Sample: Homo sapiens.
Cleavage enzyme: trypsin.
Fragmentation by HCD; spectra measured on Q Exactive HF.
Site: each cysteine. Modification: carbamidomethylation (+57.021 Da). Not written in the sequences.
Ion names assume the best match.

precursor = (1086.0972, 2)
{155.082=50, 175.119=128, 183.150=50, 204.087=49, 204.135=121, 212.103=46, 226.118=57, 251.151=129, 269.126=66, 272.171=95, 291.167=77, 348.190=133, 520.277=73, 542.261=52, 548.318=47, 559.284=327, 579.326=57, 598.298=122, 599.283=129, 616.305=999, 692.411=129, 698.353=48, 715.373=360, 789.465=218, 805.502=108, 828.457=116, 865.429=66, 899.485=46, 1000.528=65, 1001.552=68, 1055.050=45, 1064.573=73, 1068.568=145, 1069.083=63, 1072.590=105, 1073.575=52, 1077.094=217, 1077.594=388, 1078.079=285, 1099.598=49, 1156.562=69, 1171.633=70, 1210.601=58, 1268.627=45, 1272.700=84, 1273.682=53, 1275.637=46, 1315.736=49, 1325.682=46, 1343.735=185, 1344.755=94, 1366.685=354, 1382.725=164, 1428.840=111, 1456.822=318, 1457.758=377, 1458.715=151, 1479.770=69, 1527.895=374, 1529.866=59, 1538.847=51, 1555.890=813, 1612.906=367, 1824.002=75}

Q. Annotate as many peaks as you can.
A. y(2) = 204.14, y(3) = 291.17, y(4) = 348.19, y(6) = 559.28, y(7) = 616.31, y(8) = 715.37, y(9) = 828.46, y(10) = 899.49, y(11) = 1000.53, y(12) = 1099.60, y(15) = 1382.73, y(16) = 1538.85, b(5) = 520.28, b(7) = 789.47, b(10) = 1072.59, b(11) = 1171.63, b(12) = 1272.70, b(13) = 1343.74, b(14) = 1456.82, b(15) = 1555.89, b(16) = 1612.91, b(18) = 1824.00, y(6)-17 = 542.26, y(7)-18 = 598.30, y(7)-17 = 599.28, y(8)-17 = 698.35, a(13) = 1315.74, a(15) = 1527.90, precursor-18^2+ = 1077.09, precursor-17^2+ = 1077.59, internal PG = 155.08, internal PN = 212.10, internal GPN = 269.13

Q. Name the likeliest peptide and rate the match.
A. {"GLTFTLRPGEVTALVGPNGSGK": "confident"}

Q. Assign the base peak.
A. mz=616.305; ion=y(7); description=the last 7 residues (GPNGSGK), charge 1+

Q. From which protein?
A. Antigen peptide transporter 1 (TAP1, Q03518), residues 523 to 544; the same sequence is also encoded elsewhere (other genes: 1).

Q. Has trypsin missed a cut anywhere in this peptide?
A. Zero missed sites.

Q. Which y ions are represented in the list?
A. y2, y3, y4, y6, y7, y8, y9, y10, y11, y12, y15 and y16.